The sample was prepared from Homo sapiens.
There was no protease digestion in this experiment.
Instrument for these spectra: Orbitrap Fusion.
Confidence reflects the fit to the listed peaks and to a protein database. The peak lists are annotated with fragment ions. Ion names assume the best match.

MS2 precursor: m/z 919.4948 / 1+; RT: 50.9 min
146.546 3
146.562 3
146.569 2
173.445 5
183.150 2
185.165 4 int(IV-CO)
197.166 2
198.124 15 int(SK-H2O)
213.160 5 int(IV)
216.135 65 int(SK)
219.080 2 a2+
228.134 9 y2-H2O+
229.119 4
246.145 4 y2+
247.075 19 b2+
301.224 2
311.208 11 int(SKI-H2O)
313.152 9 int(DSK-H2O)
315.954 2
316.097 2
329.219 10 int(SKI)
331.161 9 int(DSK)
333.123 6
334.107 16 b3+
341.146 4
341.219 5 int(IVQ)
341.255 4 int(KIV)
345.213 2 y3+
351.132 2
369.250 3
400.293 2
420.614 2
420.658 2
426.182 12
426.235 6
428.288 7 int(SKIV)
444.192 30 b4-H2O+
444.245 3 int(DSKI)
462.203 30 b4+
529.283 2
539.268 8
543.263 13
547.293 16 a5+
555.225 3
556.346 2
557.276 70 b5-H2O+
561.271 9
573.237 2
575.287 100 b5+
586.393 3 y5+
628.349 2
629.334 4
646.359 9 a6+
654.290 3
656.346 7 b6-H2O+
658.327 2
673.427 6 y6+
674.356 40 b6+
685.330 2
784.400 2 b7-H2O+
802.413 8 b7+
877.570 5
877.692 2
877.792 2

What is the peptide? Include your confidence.
1. MDSKIVQV: firm

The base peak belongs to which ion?
m/z 575.287 represents b5+, namely the first 5 residues (MDSKI), charge 1+.

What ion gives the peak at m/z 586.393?
The ion observed at m/z 586.393 is y5+. It represents the last 5 residues (KIVQV), charge 1+.

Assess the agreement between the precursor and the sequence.
Calculation gives m/z 919.4917, hence an error of +3.3 ppm.

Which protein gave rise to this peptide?
Importin subunit alpha-5 (KPNA1, P52294), residues 435 to 442 (shared; other genes: 2).